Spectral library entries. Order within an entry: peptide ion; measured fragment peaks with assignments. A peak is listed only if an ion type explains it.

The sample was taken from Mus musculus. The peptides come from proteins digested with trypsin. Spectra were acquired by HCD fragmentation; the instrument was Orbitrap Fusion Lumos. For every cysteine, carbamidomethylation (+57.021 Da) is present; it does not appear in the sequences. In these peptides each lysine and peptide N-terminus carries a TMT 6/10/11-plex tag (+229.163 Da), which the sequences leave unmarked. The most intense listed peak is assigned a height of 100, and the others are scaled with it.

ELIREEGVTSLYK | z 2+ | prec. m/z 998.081
230.170 93 "whole tag" / 359.213 37 "b1" / 376.276 65 "y1" / 472.297 36 "b2" / 539.339 42 "y2" / 585.381 24 "b3" / 724.456 17 "b4-NH3" / 739.456 18 "y4" /
818.977 31 "y12++" / 840.503 19 "y5" / 853.498 15 "b5-NH3" / 982.541 20 "b6-NH3" / 989.075 26 "precursor-H2O++" / 989.567 100 "precursor-NH3++" / 1039.562 20 "b7-NH3" / 1125.635 16 "y8" /
1138.630 16 "b8-NH3" / 1254.677 16 "y9" / 1591.890 35 "a12" / 1619.889 22 "b12"
Conf.: firm

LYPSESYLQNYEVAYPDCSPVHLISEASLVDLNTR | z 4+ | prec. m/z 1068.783
136.076 97 "Y immonium" / 243.109 14 "internal QN" / 278.114 14 "internal NY" / 343.254 29 "b1" / 407.156 16 "internal NYE" / 503.294 79 "y4" / 506.318 87 "b2" / 618.321 26 "y5" /
690.403 20 "b4" / 717.389 19 "y6" / 819.445 51 "b5" / 888.467 70 "b6-H2O" / 906.478 100 "b6" / 917.505 28 "y8" / 988.542 32 "y9" / 1051.531 29 "b7-H2O" /
1112.058 41 "y20++" / 1112.559 86 "y20++ 13C" / 1117.585 18 "y10" / 1182.625 79 "b8" / 1193.590 16 "y21++" / 1194.091 28 "y21++ 13C" / 1204.617 98 "y11" / 1310.684 35 "b9" /
1317.702 85 "y12" / 1424.726 23 "b10" / 1430.785 61 "y13" / 1567.844 47 "y14" / 1763.965 23 "y16"
Conf.: firm

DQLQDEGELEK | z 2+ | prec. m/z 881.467
230.170 75 "whole tag" / 345.197 65 "b1" / 376.276 53 "y1" / 445.261 23 "a2" / 473.256 68 "b2" / 505.319 28 "y2" / 558.346 25 "a3" / 586.340 39 "b3" /
618.403 34 "y3" / 686.404 11 "a4" / 714.399 36 "b4" / 747.445 9 "y4" / 804.467 43 "y5" / 829.426 100 "b5" / 872.462 22 "precursor-H2O++" / 915.499 16 "y6-H2O" /
930.473 9 "a6" / 933.509 61 "y6" / 958.468 34 "b6" / 1015.490 19 "b7" / 1048.536 42 "y7" / 1116.537 21 "a8" / 1144.532 54 "b8" / 1158.583 9 "y8-H2O" /
1159.569 15 "y8-NH3" / 1176.595 28 "y8" / 1257.617 25 "b9" / 1289.679 21 "y9" / 1386.659 30 "b10" / 1400.712 14 "y10-NH3" / 1417.737 16 "y10"
Conf.: firm

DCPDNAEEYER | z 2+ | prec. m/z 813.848
136.076 19 "Y immonium" / 175.119 52 "y1" / 230.170 25 "whole tag" / 345.198 52 "b1" / 450.199 11 "y3-NH3" / 467.226 33 "y3" / 477.234 35 "a2" / 505.229 47 "b2" /
596.268 32 "y4" / 717.308 64 "b4" / 796.347 16 "y6" / 805.337 11 "precursor-NH3++" / 831.351 38 "b5" / 874.393 13 "a6" / 893.364 22 "y7-NH3" / 902.388 36 "b6" /
910.391 100 "y7" / 1003.436 11 "a7" / 1025.418 12 "y8" / 1031.431 46 "b7" / 1122.470 73 "y9" / 1132.478 14 "a8" / 1160.474 55 "b8" / 1265.476 12 "y10-NH3" /
1282.502 91 "y10" / 1323.537 10 "b9"
Conf.: firm

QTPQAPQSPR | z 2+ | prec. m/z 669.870
175.119 16 "y1" / 226.118 19 "internal PQ" / 230.170 47 "whole tag" / 255.145 26 "y2-NH3" / 272.172 11 "y2" / 313.151 14 "internal PQS" / 330.234 27 "a1" / 342.177 20 "y3-NH3" /
358.228 61 "b1" / 359.205 9 "y3" / 431.281 12 "a2" / 459.276 42 "b2" / 567.287 15 "y5-NH3" / 584.314 26 "y5" / 660.863 20 "precursor-H2O++" / 684.388 32 "b4" /
727.431 18 "a5" / 755.424 46 "b5" / 880.462 100 "y8" / 981.511 35 "y9"
Conf.: firm

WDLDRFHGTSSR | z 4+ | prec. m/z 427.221
120.081 8 "F immonium" / 158.093 18 "y1-NH3" / 159.092 11 "W immonium" / 175.119 28 "y1" / 230.171 31 "whole tag" / 245.125 21 "y2-NH3" / 262.151 16 "y2" / 331.173 5 "y3-H2O" /
332.157 8 "y3-NH3" / 349.184 48 "y3" / 385.220 8 "internal LDR" / 388.255 8 "a1" / 416.250 15 "b1" / 450.232 25 "y4" / 458.249 71 "b5++" / 489.243 20 "y5-H2O" /
507.253 50 "y5" / 531.277 100 "b2" / 644.312 7 "y6" / 644.362 11 "b3" / 759.388 24 "b4"
Conf.: firm